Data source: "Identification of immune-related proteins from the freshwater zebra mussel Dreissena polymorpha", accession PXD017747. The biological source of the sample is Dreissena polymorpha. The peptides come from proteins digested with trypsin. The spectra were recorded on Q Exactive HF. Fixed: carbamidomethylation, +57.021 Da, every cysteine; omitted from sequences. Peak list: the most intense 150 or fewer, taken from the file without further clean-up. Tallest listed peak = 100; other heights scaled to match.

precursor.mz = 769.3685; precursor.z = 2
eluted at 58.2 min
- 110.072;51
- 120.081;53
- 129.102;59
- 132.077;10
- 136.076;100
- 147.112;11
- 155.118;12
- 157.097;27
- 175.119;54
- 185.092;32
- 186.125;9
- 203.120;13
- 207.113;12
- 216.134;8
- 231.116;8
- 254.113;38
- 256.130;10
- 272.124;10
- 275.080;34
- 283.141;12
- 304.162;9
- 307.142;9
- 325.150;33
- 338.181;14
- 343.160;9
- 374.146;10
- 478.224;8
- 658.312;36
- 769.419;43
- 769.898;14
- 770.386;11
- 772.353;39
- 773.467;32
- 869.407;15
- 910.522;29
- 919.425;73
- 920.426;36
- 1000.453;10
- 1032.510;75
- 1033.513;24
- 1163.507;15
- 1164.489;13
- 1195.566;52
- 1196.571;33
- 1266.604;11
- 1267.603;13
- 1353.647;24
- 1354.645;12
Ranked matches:
1) SPSAYLFNPQEER (0.99)
Chemical formula: C68H100N18O23; Calculated mass: 1536.7209 Da; Precursor error: +1.0 ppm; Bond coverage: 9 of 12; From protein: Neutral ceramidase (DPMN_035704, A0A9D4RM88); Position in protein: 182-194; Organism: Dreissena polymorpha; Order taken from the database: S1-P2, P9-E11
Annotated peaks:
120.08,imm(F)
136.08,imm(Y)
157.10,a2
175.12,y1
185.09,b2
254.11,b3-18
256.13,internal PSA
272.12,b3
304.16,y2
325.15,b4-18
343.16,b4
658.31,y5
772.35,y6
919.43,y7
920.43,y7 iso1
1032.51,y8
1033.51,y8 iso1
1195.57,y9
1196.57,y9 iso1
1266.60,y10
1267.60,y10 iso1
1353.65,y11
1354.65,y11 iso1